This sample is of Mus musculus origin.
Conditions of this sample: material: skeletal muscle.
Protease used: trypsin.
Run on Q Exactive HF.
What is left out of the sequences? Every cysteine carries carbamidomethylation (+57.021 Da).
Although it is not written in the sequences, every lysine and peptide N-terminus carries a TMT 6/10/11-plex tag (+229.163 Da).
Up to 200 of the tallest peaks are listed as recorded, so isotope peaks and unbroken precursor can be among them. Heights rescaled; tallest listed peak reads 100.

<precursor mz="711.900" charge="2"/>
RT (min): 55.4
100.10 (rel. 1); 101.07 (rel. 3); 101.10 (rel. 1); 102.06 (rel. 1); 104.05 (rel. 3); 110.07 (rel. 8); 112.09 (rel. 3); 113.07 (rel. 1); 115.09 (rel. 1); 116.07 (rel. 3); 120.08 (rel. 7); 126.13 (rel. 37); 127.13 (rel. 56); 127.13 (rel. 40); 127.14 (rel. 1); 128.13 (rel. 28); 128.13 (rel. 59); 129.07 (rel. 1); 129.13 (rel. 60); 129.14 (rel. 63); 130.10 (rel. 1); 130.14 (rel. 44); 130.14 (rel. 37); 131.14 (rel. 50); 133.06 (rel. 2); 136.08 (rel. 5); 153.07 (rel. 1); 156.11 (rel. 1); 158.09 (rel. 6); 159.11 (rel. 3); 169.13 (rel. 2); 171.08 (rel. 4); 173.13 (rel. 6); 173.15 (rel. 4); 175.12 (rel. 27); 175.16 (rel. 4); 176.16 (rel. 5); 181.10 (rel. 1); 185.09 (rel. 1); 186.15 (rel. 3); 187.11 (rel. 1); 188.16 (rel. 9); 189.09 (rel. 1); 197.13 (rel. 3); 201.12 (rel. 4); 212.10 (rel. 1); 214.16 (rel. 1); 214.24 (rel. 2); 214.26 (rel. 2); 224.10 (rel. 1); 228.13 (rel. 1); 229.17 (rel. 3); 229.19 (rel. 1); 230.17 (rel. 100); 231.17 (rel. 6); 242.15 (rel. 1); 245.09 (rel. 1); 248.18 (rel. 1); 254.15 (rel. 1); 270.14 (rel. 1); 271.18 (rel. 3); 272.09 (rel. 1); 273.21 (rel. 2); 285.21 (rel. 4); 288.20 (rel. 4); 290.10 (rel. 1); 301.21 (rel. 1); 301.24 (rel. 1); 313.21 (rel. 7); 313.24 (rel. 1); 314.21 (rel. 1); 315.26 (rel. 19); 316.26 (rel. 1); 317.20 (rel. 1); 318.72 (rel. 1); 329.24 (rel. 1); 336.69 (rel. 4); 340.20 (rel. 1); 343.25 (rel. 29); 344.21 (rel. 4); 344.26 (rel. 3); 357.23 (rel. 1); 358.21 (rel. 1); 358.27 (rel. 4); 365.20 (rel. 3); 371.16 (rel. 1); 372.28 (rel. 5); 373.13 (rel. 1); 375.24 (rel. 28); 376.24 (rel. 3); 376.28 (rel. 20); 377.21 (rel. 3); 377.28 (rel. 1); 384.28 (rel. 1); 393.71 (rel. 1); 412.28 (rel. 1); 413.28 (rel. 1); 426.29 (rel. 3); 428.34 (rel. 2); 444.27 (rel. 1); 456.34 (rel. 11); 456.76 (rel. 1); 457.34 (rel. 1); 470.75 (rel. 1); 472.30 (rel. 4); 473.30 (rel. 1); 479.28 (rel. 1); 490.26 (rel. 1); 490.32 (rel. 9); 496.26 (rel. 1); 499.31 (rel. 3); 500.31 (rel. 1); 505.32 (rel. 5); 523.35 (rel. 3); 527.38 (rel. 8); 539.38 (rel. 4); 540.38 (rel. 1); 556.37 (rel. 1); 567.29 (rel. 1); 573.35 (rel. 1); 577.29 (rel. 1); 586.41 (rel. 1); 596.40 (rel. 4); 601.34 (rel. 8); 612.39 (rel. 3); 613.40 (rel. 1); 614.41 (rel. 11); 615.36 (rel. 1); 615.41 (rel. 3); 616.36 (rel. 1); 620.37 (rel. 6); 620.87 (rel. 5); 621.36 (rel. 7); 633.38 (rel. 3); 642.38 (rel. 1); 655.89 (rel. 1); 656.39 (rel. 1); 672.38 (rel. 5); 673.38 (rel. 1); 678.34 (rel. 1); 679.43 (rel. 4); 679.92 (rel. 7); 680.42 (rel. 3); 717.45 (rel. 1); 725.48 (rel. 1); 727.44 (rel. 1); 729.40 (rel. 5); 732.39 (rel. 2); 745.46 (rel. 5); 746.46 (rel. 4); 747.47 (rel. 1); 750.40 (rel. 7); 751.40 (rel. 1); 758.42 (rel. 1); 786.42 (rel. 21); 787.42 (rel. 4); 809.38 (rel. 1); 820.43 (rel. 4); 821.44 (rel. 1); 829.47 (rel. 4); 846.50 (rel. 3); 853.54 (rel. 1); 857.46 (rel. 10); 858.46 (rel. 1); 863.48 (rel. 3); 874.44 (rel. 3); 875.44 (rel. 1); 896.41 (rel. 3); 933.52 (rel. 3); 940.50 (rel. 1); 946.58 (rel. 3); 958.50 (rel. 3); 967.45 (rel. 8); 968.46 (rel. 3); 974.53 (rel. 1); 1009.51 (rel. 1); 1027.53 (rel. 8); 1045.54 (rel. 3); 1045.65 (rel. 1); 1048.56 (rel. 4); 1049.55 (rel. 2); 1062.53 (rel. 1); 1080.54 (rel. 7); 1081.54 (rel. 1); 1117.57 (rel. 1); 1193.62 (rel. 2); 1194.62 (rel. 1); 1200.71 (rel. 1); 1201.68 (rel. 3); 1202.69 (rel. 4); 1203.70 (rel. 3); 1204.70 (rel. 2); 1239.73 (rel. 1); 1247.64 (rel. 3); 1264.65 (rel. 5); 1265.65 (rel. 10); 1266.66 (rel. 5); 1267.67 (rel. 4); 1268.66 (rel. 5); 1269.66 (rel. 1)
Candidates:
1. LIASMTSDSLR (prob. 0.99)
PTMs: only the fixed ones
Elemental formula: C57[13C]4H108N15[15N]O20S
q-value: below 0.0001
Protein: Coagulation factor XIII A chain (F13a1, Q8BH61)
Location: 706-716
Species: Mus musculus
Fragment annotation: 104.05 immonium M, 112.09 immonium R-NH3, 126.13 reporter ion, 127.13 reporter ion, 127.13 reporter ion, 127.14 reporter ion, 128.13 reporter ion, 128.13 reporter ion, 129.13 reporter ion, 129.14 reporter ion, 130.14 reporter ion, 130.14 reporter ion, 131.14 reporter ion, 158.09 y1-NH3, 175.12 y1, 230.17 intact tag, 231.17 intact tag isotope, 271.18 y2-NH3, 272.09 SDS-H2O internal, 288.20 y2, 290.10 SDS internal, 315.26 a1, 316.26 a1 isotope, 343.25 b1, 344.26 b1 isotope, 357.23 y3-H2O, 358.21 y3-NH3, 375.24 y3, 376.24 y3 isotope, 428.34 a2, 456.34 b2, 457.34 b2 isotope, 490.26 y4, 527.38 b3, 577.29 y5, 586.41 a4, 596.40 b4-H2O, 614.41 b4, 615.41 b4 isotope, 678.34 y6, 717.45 a5, 727.44 b5-H2O, 745.46 b5, 809.38 y7, 846.50 b6, 896.41 y8, 933.52 b7, 967.45 y9, 968.46 y9 isotope, 1048.56 b8, 1062.53 y10-H2O, 1080.54 y10, 1081.54 y10 isotope, 1117.57 b9-H2O
Looks chimeric with: M(+15.99)VSLLQEK [z=2] - 376.28 y1, 505.32 y2, 633.38 y3, 746.46 y4, 946.58 y6, 1045.65 y7